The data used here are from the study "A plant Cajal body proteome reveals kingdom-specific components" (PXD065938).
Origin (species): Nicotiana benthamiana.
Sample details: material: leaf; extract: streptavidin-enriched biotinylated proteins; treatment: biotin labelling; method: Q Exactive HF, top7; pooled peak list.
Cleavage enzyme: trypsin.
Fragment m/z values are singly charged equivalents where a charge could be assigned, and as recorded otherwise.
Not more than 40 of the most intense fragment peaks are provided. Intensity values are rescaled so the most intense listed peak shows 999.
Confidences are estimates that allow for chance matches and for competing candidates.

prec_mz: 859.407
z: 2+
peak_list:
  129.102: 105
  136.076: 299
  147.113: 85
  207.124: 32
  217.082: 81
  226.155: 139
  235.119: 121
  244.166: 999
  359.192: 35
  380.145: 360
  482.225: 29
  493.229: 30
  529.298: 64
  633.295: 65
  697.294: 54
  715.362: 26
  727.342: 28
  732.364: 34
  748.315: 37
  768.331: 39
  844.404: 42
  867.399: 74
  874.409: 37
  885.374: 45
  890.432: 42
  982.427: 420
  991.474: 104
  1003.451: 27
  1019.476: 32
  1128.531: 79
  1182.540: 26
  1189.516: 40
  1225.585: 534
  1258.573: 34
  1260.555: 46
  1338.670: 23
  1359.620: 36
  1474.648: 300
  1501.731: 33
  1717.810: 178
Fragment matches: y1 at 147.113; y2 at 244.166; y3 at 359.192; y5 at 529.298; y7 at 715.362; y8 at 844.404; y9 at 991.474; y10 at 1128.531; y11 at 1225.585; y12 at 1338.670; y13 at 1501.731; b2 at 217.082; b3 at 380.145; b4 at 493.229; b6 at 727.342; b7 at 874.409; b8 at 1003.451; b10 at 1189.516; b11 at 1260.555; b12 at 1359.620; b13 at 1474.648; y1-H2O at 129.102; y2-H2O at 226.155; precursor at 1717.810; int PH-CO at 207.124; int PH at 235.119; int PHFEAD at 697.294; imm. Y at 136.076
Likeliest peptide: TDYLPHFEADAVDPK [0.99]
PTMs: none | Chemical formula: C78H112N18O26 | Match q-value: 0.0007 | Precursor neutral mass: 1716.799 Da | Residues whose order the peaks leave open: T1-D2, A9-D10